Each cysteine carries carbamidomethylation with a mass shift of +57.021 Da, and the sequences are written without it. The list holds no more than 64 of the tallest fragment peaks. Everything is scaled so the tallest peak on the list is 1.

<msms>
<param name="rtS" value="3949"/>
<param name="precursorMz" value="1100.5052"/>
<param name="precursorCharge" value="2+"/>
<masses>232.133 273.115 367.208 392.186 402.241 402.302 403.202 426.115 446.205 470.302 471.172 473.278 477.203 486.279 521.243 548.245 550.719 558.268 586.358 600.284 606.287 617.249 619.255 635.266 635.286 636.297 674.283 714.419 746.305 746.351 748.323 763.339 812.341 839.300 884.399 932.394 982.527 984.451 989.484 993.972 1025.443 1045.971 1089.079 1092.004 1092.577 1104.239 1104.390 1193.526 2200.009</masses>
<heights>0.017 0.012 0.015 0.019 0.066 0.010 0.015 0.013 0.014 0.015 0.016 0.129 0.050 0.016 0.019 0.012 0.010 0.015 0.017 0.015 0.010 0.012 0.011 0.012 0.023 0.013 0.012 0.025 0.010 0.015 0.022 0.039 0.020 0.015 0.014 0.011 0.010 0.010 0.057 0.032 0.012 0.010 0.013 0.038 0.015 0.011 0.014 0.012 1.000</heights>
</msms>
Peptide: SQFNASGAFDSVDCQIAGLGR
Probability: 99%
PTMs: only the fixed ones; Chemical formula: C92H142N28O33S; Share of listed intensity explained: 27%; Measured neutral mass: 2198.996 Da; Stretches of unproven order: S1-N4, G7-A8, F9-D10, S11-V12, D13-C14, G18-R21
Labelled peaks:
mz,ion
273.115,NAS internal
402.241,y4
473.278,y5
477.203,b4
548.245,b5
586.358,y6
635.286,b6
674.283,b7-H2O
714.419,y7
746.305,b8-NH3
746.351,y14-NH3++
763.339,b8
984.451,y19-NH3++
989.484,y9
1025.443,b10
1092.004,p-NH3++
1193.526,b12-H2O

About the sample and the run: Proteins were proteolysed with trypsin.